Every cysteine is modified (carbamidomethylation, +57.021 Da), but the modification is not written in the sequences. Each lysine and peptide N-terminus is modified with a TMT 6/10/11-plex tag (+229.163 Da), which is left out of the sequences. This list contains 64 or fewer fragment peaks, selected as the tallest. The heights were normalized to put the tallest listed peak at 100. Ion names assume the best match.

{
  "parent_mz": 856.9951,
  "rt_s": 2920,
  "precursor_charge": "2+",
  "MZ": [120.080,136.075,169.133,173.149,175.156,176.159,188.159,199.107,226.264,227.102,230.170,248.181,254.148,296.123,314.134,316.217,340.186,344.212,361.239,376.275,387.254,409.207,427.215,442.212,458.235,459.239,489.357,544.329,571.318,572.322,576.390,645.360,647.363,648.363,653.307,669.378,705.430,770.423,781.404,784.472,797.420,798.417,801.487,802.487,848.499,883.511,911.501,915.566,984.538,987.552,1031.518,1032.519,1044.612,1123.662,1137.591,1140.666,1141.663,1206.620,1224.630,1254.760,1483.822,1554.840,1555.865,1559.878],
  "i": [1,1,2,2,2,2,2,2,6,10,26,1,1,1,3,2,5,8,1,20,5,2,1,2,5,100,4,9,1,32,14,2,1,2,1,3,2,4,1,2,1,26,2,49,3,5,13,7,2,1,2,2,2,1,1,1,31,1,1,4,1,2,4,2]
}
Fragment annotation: 376.28 (y1); 489.36 (y2); 576.39 (y3); 705.43 (y4); 802.49 (y5); 915.57 (y6); 1044.61 (y7); 1141.66 (y8); 344.21 (b1); 459.24 (b2); 572.32 (b3); 669.38 (b4); 798.42 (b5); 911.50 (b6); 1137.59 (b8); 1224.63 (b9); 784.47 (y5-H2O); 1123.66 (y8-H2O); 442.21 (b2-NH3); 1206.62 (b9-H2O); 316.22 (a1); 544.33 (a3); 770.42 (a5); 883.51 (a6); 199.11 (internal PE-CO); 227.10 (internal PE); 296.12 (internal PES-H2O); 314.13 (internal PES); 340.19 (internal IPE); 427.22 (internal IPES); 230.17 (tag ion)
Call: NDIPEIPESIK - 0.99
PTMs: only the fixed ones; Elemental formula: C71[13C]8H131N15[15N]2O24; Calculated monoisotopic mass: 1711.9762 Da; Error: -0.3 ppm; Cleavages seen: 10 of 10; Organism: Homo sapiens; Precursor neutral mass: 1711.976 Da; Order not shown by the fragments: none

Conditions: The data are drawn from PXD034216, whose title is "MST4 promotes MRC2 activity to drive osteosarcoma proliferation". This one is from Homo sapiens. Sample conditions: strain: SaOS-2; material: osteosarcoma cells; tmt mix: MST4 overexpression and empty vector control, three replicates each. Digestion: trypsin. Acquisition details: instrument Orbitrap Fusion, fragmentation HCD.